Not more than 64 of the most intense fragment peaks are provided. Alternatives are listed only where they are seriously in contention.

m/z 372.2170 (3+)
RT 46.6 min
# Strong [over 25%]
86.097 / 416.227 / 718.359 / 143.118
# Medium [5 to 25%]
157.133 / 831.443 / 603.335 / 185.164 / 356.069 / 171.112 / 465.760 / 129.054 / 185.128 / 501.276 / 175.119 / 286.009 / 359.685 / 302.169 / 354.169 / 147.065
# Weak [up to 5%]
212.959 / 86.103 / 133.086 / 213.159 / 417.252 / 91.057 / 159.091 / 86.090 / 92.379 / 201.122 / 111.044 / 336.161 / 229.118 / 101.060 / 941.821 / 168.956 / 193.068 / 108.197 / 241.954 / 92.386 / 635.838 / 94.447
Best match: LAVLDWNKR
Conf.: high
PTMs: none
Matched intensity: 80%
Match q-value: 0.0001
Protein match: Thialysine N-epsilon-acetyltransferase (SAT2, Q7PCJ8)
Residues: 127-135
Organism: Bos taurus
Observed mass: 1113.629 Da
Ion assignments:
175.119	y1
417.252	y3
603.335	y4
302.169	y4^2
718.359	y5
359.685	y5^2
831.443	y6
416.227	y6^2
465.760	y7^2
501.276	y8^2
185.128	b2
157.133	a2
143.118	int AV-CO
171.112	int AV
185.164	int VL-CO
201.122	int LD-CO
213.159	int VL
229.118	int LD
86.097	imm L/I
159.091	imm W

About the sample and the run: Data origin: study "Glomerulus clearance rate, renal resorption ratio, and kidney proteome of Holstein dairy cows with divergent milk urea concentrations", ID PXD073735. Taxon: Bos taurus. Sample conditions: strain: German Holstein; material: kidney cortex and medulla; medium: total mixed ration, 15% crude protein. The protease used was trypsin. Analysis was carried out on Q Exactive HF.